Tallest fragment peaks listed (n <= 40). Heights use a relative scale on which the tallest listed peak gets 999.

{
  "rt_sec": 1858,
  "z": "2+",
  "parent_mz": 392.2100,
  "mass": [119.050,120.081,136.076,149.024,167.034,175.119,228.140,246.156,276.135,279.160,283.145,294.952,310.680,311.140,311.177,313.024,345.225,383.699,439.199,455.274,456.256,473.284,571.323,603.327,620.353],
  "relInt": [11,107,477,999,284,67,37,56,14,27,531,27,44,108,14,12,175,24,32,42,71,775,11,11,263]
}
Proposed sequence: YFQVAR, firm, 99%
Elemental formula: C37H54N10O9; Monoisotopic mass: 782.4075 Da; Precursor mass error: -2.6 ppm; Protein match: Aspartate--tRNA ligase, mitochondrial (DARS2, Q6PI48); Position in protein: 258-263; Precursor neutral mass: 782.405 Da; Order not shown by the fragments: none
Interpreted peaks:
- 175.119: y(1)
- 246.156: y(2)
- 345.225: y(3)
- 473.284: y(4)
- 620.353: y(5)
- 310.680: y(5)^2+
- 311.140: b(2)
- 439.199: b(3)
- 455.274: y(4)-H2O
- 456.256: y(4)-NH3
- 603.327: y(5)-NH3
- 283.145: a(2)
- 383.699: prec-NH3^2+
- 276.135: internal FQ
- 120.081: imm(F)
- 136.076: imm(Y)

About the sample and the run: Taxon: Homo sapiens. The sample was digested using trypsin. For these spectra the fragmentation method was HCD.